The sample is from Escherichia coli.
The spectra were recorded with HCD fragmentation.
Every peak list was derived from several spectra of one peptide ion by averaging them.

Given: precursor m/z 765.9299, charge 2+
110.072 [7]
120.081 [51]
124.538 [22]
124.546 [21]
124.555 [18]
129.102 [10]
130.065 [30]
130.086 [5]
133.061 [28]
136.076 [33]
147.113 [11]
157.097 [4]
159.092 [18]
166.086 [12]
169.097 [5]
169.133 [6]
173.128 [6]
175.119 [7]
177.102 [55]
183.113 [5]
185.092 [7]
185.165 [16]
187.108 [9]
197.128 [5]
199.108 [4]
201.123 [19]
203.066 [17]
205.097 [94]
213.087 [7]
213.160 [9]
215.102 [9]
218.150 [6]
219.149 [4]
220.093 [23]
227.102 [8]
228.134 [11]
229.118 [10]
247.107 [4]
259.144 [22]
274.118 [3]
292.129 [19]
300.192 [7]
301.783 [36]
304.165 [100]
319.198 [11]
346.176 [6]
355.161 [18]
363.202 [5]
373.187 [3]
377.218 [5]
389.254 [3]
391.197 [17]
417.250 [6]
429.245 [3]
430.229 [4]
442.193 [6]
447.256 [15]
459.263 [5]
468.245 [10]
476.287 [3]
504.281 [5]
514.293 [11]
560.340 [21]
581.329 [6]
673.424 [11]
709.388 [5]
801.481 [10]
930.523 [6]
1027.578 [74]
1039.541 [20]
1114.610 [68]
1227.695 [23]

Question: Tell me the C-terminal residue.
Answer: Lysine (K)

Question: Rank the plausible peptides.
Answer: GFVISPEQILQTAK
Estimated confidence: 99%

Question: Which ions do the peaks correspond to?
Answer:
120.081	immonium F
129.102	y1-H2O
130.086	y1-NH3
147.113	y1
157.097	internal SP-CO
177.102	a2
185.092	internal SP
185.165	internal VI-CO
199.108	internal PE-CO
201.123	y2-NH3
205.097	b2
213.160	internal VI
218.150	y2
227.102	internal PE
300.192	internal VIS
304.165	b3
319.198	y3
355.161	internal PEQ
389.254	a4
417.250	b4
429.245	y4-H2O
430.229	y4-NH3
442.193	internal SPEQ
447.256	y4
468.245	internal PEQI
476.287	a5
504.281	b5
514.293	y9++
560.340	y5
581.329	internal PEQIL
673.424	y6
709.388	internal PEQILQ
801.481	y7
930.523	y8
1027.578	y9
1114.610	y10
1227.695	y11

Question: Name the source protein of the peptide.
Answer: Pyruvate/proton symporter BtsT (btsT, P39396), residues 439 to 452.